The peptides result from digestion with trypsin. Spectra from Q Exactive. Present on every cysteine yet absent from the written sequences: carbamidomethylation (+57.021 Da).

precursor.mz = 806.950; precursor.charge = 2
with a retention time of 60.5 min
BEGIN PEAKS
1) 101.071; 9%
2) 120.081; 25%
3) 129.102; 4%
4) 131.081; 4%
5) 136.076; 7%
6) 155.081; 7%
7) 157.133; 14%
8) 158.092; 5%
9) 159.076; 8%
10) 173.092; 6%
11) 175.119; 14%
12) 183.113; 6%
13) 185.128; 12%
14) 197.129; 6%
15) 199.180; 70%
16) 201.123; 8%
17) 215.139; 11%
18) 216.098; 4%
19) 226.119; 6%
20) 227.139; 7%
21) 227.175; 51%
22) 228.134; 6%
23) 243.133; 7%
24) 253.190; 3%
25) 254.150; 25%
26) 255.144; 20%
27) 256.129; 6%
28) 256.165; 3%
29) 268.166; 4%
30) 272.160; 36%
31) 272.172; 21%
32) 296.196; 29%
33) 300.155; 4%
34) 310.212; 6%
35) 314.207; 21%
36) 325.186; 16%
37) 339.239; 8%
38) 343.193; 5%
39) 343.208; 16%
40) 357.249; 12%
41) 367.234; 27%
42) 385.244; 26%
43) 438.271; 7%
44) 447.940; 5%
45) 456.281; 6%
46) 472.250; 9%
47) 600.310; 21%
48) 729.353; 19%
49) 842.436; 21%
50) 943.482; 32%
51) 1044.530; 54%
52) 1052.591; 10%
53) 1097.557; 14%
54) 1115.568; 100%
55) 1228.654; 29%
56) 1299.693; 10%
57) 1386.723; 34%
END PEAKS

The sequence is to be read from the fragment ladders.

For the precursor at m/z 806.950 in charge state 2+, the neutral mass is 1611.885 Da.

The y ions, taken from the C-terminus, build up from water plus a proton (19.018):
y1 175.119: +156.101 = R
y2 272.172: +97.053 = P
y3 343.208: +71.036 = A
y4 472.250: +129.042 = E
y5 600.310: +128.060 = Q
y6 729.353: +129.043 = E
y7 842.436: +113.083 = L/I
y8 943.482: +101.046 = T
y9 1044.530: +101.048 = T
y10 1115.568: +71.038 = A
y11 1228.654: +113.086 = L/I
y12 1299.693: +71.039 = A
y13 1386.723: +87.030 = S
Beyond the last y ion, up to the whole peptide (MH+): 226.17 = perhaps L/I + L/I

b ladder as read from the N-terminus, with a proton (1.007) as the base:
b2 227.175: +226.168 = perhaps L/I + L/I
b3 314.207: +87.032 = S
b4 385.244: +71.037 = A

Reading, N- to C-terminus: <gap 226.168>SALATTLEQEAPR (unresolved stretches are given as masses). L stands for leucine or isoleucine, which have the same mass.

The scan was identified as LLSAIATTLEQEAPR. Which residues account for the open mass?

LL weighs 226.168, for the gap of 226.168.
Calculated mass 1611.883 Da; observed 1611.885 Da.

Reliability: near certain
Assignments:
imm Q 101.071
int SA-CO 131.081
int AT-H2O 155.081
int AI-CO 157.133
y_1-NH3 158.092
int SA 159.076
int AT 173.092
y_1 175.119
int LS-H2O 183.113
int AI 185.128
int TL-H2O 197.129
a_2 199.180
int LS 201.123
int TL 215.139
b_2 227.175
int LE 243.133
int LSA-H2O 254.150
y_2-NH3 255.144
int AIA 256.165
int LSA 272.160
y_2 272.172
b_3-H2O 296.196
b_3 314.207
y_3 343.208
a_4 357.249
b_4-H2O 367.234
b_4 385.244
y_4 472.250
y_5 600.310
y_6 729.353
y_7 842.436
y_8 943.482
y_9 1044.530
y_10-H2O 1097.557
y_10 1115.568
y_11 1228.654
y_12 1299.693
y_13 1386.723